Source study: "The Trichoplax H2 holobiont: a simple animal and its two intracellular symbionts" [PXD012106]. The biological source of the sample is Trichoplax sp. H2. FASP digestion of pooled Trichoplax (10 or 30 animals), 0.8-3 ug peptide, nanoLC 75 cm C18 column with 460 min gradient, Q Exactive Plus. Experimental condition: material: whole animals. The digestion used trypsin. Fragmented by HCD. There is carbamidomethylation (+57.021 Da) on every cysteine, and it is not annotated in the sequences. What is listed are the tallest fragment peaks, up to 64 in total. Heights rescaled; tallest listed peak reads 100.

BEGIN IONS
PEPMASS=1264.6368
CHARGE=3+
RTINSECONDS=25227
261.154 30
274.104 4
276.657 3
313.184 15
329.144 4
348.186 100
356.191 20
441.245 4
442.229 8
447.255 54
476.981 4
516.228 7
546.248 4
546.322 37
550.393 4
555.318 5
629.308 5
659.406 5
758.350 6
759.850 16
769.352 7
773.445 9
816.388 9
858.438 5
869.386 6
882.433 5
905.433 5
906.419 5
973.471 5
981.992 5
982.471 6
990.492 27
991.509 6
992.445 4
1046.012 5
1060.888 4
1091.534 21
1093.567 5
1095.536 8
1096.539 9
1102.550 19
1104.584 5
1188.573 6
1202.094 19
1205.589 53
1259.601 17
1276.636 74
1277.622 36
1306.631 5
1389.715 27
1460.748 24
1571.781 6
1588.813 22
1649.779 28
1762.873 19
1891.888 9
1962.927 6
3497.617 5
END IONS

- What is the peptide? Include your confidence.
  SADELLEFSKGEETILEAQIQAIANTGCNIVVSGGK
Probability: 99%

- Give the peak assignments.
  m/z 261.154: y3
m/z 274.104: b3
m/z 313.184: int AQI
m/z 329.144: int EAQ
m/z 348.186: y4
m/z 441.245: int AQIQ
m/z 442.229: int LEAQ
m/z 447.255: y5
m/z 516.228: b5
m/z 546.322: y6
m/z 629.308: b6
m/z 659.406: y7
m/z 758.350: b7
m/z 759.850: b14-18^2
m/z 773.445: y8
m/z 816.388: b15-18^2
m/z 905.433: b8
m/z 973.471: y10-17
m/z 981.992: b18^2
m/z 990.492: y10
m/z 992.445: b9
m/z 1046.012: b19^2
m/z 1091.534: y11
m/z 1093.567: b20-18^2
m/z 1102.550: b20^2
m/z 1188.573: y12-17
m/z 1202.094: b22^2
m/z 1205.589: y12
m/z 1259.601: y13-17
m/z 1276.636: y13
m/z 1306.631: b12
m/z 1389.715: y14
m/z 1460.748: y15
m/z 1571.781: y16-17
m/z 1588.813: y16
m/z 1649.779: b15
m/z 1762.873: b16
m/z 1891.888: b17
m/z 1962.927: b18